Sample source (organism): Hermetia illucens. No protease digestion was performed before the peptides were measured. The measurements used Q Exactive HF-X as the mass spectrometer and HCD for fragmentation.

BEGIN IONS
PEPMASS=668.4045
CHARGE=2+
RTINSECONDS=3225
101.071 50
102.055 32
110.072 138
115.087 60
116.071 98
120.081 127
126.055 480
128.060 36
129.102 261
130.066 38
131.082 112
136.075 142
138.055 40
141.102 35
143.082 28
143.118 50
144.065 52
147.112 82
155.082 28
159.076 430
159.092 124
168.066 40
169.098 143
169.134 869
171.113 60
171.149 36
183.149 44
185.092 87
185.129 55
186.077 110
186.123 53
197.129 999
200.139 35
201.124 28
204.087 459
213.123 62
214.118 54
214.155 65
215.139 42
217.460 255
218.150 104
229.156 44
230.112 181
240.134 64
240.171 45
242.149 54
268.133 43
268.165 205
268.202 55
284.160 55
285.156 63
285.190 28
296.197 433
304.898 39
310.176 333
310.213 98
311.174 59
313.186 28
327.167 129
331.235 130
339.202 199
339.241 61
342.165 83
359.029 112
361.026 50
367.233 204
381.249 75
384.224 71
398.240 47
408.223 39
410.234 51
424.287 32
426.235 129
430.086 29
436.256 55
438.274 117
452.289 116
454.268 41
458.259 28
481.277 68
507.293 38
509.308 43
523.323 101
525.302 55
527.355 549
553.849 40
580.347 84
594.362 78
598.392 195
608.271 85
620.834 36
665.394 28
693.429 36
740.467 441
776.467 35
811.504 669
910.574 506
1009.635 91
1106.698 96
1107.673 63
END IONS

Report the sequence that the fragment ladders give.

Since the precursor at m/z 668.4045 has charge 2+, its neutral mass is 1334.794 Da.

Stepping through the y ions from the C-terminus, beginning from water plus a proton (19.018):
y1 147.112: +128.094 = K
y2 218.150: +71.038 = A
y3 331.235: +113.085 = L/I
y5 527.355: +196.120 = perhaps P + V (order unknown)
y6 598.392: +71.037 = A
y8 740.467: +142.075 = a gap consistent with A + A
y9 811.504: +71.037 = A
y10 910.574: +99.070 = V
y11 1009.635: +99.061 = V
y12 1106.698: +97.063 = P
Gap from the last y ion to MH+: 229.10 = perhaps Q + T (order unknown)

Series: b; read from: N-terminus; start: a proton (1.007):
b2 159.076: +158.069 = perhaps A + S, or G + T (order unknown)
b3 230.112: +71.036 = A
b4 327.167: +97.055 = P
b5 426.235: +99.068 = V
b6 525.302: +99.067 = V

Combined: {158.069}APVVA{142.075}A{196.120}LAK. These steps give only the mass of each gap. Read L as L or I.

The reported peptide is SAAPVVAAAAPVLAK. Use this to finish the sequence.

SA weighs 158.069, for the gap of 158.069.
AA weighs 142.074, for the gap of 142.075.
PV weighs 196.121, for the gap of 196.120.
Peptide mass: 1334.792 Da (calculated).

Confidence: firm, 99%
Identified fragments: {"y9": 811.504, "y5": 527.355, "y10": 910.574, "y8": 740.467, "internal PVV": 296.197, "b2": 159.076, "y1-H2O": 129.102, "internal APV": 268.165, "internal APVV": 367.233, "internal AAPV": 339.202, "y6": 598.392, "b3": 230.112, "y3": 331.235, "b4": 327.167, "b5": 426.235, "internal PVVAA": 438.274, "a2": 131.082, "y2": 218.150, "internal PVL": 310.213, "y12": 1106.698, "y11": 1009.635, "y1": 147.112, "internal APVL": 381.249, "internal AAP": 240.134, "internal AAAA": 285.156, "internal AAAP": 311.174, "b6": 525.302, "internal VAA": 242.149, "internal AAA": 214.118, "a5": 398.240, "internal PVVAAA": 509.308, "y12 2+": 553.849, "b5-H2O": 408.223, "b6-H2O": 507.293, "y2-H2O": 200.139, "y2-NH3": 201.124, "internal VAAA": 313.186}